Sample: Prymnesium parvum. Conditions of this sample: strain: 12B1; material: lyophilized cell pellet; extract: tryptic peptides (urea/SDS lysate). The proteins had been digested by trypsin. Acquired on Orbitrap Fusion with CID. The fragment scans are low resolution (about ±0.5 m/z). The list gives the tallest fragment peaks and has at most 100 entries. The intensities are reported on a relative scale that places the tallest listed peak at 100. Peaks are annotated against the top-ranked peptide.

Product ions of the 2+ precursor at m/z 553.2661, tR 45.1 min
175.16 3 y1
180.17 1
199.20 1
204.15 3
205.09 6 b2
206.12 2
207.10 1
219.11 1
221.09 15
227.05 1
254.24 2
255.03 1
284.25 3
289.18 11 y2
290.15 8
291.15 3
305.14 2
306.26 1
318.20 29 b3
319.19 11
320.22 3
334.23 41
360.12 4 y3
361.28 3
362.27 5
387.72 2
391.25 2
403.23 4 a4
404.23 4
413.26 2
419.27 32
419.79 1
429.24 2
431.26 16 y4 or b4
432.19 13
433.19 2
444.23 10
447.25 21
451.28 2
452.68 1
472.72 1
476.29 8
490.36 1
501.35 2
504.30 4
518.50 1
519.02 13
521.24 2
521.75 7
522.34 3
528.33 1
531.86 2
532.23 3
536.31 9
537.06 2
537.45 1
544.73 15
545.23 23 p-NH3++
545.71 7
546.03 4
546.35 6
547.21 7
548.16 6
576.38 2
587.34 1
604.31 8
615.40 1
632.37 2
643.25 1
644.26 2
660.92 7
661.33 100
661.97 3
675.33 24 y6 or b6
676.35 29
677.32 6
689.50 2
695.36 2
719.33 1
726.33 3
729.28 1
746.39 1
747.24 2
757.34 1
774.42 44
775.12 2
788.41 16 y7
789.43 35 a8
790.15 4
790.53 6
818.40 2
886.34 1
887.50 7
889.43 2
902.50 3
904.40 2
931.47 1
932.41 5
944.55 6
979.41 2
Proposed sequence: M(ox)GLIEDAANR [highly likely]
Theoretical neutral mass: 1104.5234 Da; Intensity explained: 23%; Cleavages seen: 5 of 9; Organism: Prymnesium parvum; Observed mass: 1104.518 Da